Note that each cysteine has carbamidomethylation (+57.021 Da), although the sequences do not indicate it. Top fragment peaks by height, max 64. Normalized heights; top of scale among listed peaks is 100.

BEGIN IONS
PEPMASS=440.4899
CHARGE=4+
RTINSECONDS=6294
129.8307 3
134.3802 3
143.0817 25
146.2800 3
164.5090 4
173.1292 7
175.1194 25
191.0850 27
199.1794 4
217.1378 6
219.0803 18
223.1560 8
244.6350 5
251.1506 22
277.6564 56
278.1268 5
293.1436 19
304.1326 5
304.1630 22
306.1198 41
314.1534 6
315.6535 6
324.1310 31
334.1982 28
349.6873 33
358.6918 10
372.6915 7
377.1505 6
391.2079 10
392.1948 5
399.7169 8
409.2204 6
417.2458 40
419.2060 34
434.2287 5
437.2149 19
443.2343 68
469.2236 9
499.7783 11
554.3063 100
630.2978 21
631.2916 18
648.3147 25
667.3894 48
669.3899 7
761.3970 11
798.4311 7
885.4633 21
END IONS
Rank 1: EGHLPNLLSMIHIER, probability 99%
Modified residues: none | Chemical formula: C77H127N23O22S | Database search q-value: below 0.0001 | Taxon: Mus musculus
Annotated peaks:
- 554.31: y4
- 443.23: y7^2
- 277.66: y4^2
- 667.39: y5
- 306.12: b3-H2O
- 417.25: y3
- 419.21: b4-H2O
- 324.13: b3
- 334.20: y5^2
- 191.09: int SM-CO
- 648.31: b6
- 175.12: y1
- 304.16: y2
- 251.15: int HL
- 885.46: y7
- 630.30: b6-H2O
- 437.21: b4
- 219.08: int SM
- 499.78: y8^2
- 761.40: b7
- 391.21: y6-NH3^2
- 469.22: int SMIH
- 223.16: int HL-CO
- 399.72: y6^2
- 372.69: b7-NH3^2
- 798.43: y6
- 409.22: a4
- 315.65: b6-H2O^2
- 434.23: y7-H2O^2

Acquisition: This one is from Mus musculus. Experimental condition: strain: RENCA; tumor type: renal cancer; extract: membrane-enriched fraction. Proteins were proteolysed with trypsin. Mass spectrometer: Q Exactive. Fragmentation method: HCD.